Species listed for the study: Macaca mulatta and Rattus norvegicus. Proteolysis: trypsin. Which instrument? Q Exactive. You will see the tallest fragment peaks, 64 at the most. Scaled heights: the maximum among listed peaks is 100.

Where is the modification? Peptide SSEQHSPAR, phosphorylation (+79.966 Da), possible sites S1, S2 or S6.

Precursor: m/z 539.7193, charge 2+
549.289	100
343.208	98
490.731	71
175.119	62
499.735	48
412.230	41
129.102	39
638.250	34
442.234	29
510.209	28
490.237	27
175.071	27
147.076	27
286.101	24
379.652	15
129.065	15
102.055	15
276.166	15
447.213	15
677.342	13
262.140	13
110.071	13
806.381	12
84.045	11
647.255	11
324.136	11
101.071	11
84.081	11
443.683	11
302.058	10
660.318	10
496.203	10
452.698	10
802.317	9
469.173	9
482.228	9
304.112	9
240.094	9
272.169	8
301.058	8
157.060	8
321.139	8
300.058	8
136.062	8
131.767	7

Looking at b2 at 175.071, y5++ at 324.136 and y4 at 510.209, the match is with S6, not with S2. It is S6, and not S1, that fits b2 at 175.071, y5++ at 324.136 and y4 at 510.209. The modification is on S6: SSEQHS[+79.9663]PAR.

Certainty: firm
Peak labels:
549.289 y5-H3PO4
343.208 y3
490.731 precursor-H3PO4++
175.119 y1
412.230 y4-H3PO4
638.250 b6-H3PO4
510.209 y4
175.071 b2
147.076 a2
286.101 b3-H2O
379.652 y6-NH3++
102.055 Imm-E
447.213 y8-H3PO4++
677.342 y6-H3PO4
110.071 Imm-H
84.045 Imm-E-H2O
324.136 y5++
101.071 Imm-Q
443.683 y7-H2O++
496.203 y8++
304.112 b3
157.060 b2-H2O